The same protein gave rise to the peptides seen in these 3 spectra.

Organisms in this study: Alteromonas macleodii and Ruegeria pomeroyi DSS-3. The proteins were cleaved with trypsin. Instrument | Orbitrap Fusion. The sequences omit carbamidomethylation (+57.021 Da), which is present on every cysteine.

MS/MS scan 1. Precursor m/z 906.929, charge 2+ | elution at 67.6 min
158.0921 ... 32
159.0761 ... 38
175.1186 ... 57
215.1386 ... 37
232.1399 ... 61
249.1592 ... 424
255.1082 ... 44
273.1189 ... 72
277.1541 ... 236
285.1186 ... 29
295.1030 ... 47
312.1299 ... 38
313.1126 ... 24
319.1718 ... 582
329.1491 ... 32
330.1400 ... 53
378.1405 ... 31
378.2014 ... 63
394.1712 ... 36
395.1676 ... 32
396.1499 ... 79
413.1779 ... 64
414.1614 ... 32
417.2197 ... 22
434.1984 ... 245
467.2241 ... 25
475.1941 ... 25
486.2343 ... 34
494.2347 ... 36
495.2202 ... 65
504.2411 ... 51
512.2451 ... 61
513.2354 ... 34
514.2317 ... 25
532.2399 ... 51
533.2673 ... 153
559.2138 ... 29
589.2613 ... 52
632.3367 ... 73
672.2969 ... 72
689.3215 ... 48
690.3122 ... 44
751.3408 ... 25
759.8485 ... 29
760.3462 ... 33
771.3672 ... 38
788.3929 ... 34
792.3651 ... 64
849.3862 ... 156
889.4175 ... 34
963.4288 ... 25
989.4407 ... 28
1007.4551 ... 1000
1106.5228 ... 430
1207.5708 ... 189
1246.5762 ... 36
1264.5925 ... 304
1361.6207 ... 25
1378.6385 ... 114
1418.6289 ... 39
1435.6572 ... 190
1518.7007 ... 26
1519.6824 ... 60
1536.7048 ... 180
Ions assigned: 175.1186 y1; 232.1399 y2; 319.1718 y3; 434.1984 y4; 533.2673 y5; 632.3367 y6; 792.3651 y7; 849.3862 y8; 1007.4551 y10; 1106.5228 y11; 1207.5708 y12; 1264.5925 y13; 1378.6385 y14; 1435.6572 y15; 1536.7048 y16; 277.1541 b2; 378.2014 b3; 158.0921 y1-NH3; 989.4407 y10-H2O; 1246.5762 y13-H2O; 1361.6207 y14-NH3; 1418.6289 y15-NH3; 1518.7007 y16-H2O; 1519.6824 y16-NH3; 759.8485 y16-H2O²⁺; 760.3462 y16-NH3²⁺; 532.2399 b5-NH3; 589.2613 b6-NH3; 689.3215 b7-H2O; 690.3122 b7-NH3; 788.3929 b8-H2O; 249.1592 a2; 159.0761 internal TG; 215.1386 internal LT; 255.1082 internal TGN-H2O; 273.1189 internal TGN; 330.1400 internal TGNG
Sequence: YLTGNGTVTGGCVVDSGR - 0.99

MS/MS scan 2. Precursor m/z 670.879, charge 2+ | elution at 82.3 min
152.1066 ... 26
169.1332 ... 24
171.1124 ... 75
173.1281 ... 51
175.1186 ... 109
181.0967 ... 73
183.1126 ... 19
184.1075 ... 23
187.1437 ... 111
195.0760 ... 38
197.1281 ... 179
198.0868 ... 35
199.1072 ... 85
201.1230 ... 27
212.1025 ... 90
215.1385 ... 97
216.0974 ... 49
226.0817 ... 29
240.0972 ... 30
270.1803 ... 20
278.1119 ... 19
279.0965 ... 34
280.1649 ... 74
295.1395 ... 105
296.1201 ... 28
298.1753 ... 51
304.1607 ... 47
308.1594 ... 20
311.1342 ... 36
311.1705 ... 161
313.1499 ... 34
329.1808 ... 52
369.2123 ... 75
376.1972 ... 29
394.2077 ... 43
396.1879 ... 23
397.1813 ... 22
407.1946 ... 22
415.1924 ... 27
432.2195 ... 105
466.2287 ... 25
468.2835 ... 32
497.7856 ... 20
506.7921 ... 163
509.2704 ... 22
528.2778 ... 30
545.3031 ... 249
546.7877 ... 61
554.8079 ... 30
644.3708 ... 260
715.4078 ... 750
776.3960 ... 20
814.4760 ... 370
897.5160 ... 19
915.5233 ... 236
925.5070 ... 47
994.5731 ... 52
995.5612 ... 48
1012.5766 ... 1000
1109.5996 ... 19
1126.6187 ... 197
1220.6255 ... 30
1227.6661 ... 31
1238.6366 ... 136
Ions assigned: 175.1186 y1; 304.1607 y2; 432.2195 y3; 545.3031 y4; 644.3708 y5; 715.4078 y6; 814.4760 y7; 915.5233 y8; 1012.5766 y9; 506.7921 y9²⁺; 1126.6187 y10; 1227.6661 y11; 215.1385 b2; 329.1808 b3; 415.1924 y3-NH3; 528.2778 y4-NH3; 897.5160 y8-H2O; 994.5731 y9-H2O; 497.7856 y9-H2O²⁺; 1109.5996 y10-NH3; 554.8079 y10-H2O²⁺; 197.1281 b2-H2O; 311.1705 b3-H2O; 509.2704 b5-H2O; 187.1437 a2; 171.1124 internal VA; 173.1281 internal TV-CO; 181.0967 internal PT-H2O; 183.1126 internal TV-H2O; 184.1075 internal NP-CO; 198.0868 internal TN-H2O; 199.1072 internal PT; 201.1230 internal TV; 212.1025 internal NP; 216.0974 internal TN; 270.1803 internal VAV; 280.1649 internal PTV-H2O; 295.1395 internal TNP-H2O; 298.1753 internal PTV; 313.1499 internal TNP; 369.2123 internal PTVA; 468.2835 internal PTVAV
Sequence: LTNPTVAVLQER - 0.99

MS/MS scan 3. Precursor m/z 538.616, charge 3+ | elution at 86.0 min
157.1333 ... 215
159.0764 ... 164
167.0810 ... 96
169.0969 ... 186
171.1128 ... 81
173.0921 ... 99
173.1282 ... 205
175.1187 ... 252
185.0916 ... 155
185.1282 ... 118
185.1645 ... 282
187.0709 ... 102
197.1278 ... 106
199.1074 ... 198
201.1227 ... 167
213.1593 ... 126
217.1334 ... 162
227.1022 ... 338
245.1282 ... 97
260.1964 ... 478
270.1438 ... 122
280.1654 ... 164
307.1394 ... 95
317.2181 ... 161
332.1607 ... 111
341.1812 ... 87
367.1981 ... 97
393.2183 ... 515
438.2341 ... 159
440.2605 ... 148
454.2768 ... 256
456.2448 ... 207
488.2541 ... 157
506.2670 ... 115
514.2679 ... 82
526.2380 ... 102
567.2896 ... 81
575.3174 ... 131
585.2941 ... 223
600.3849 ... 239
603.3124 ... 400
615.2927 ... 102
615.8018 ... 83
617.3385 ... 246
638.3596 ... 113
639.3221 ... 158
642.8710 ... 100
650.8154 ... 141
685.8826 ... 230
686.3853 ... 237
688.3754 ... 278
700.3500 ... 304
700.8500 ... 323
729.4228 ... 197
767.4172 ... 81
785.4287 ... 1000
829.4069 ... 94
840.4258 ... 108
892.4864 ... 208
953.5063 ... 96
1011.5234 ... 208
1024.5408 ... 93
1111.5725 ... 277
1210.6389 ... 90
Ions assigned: 260.1964 y2; 317.2181 y3; 454.2768 y4; 617.3385 y5; 688.3754 y6; 785.4287 y7; 393.2183 y7²⁺; 1011.5234 y9; 506.2670 y9²⁺; 585.2941 y11²⁺; 245.1282 b2; 332.1607 b3; 603.3124 b6; 829.4069 b8; 514.2679 b5-H2O; 217.1334 a2; 575.3174 a6; 456.2448 internal PSLSA; 526.2380 internal PAYHG; 639.3221 internal PAYHGL
Sequence: FPSLSAPEPAYHGLK - 0.99

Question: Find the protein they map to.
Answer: O-acetylhomoserine aminocarboxypropyltransferase (SPO1431, Q5LTI3, Ruegeria pomeroyi).

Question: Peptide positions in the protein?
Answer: LTNPTVAVLQER (61-72), YLTGNGTVTGGCVVDSGR (211-228), FPSLSAPEPAYHGLK (237-251).

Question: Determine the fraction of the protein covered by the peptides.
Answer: covered=45; length=430 residues; coverage=10%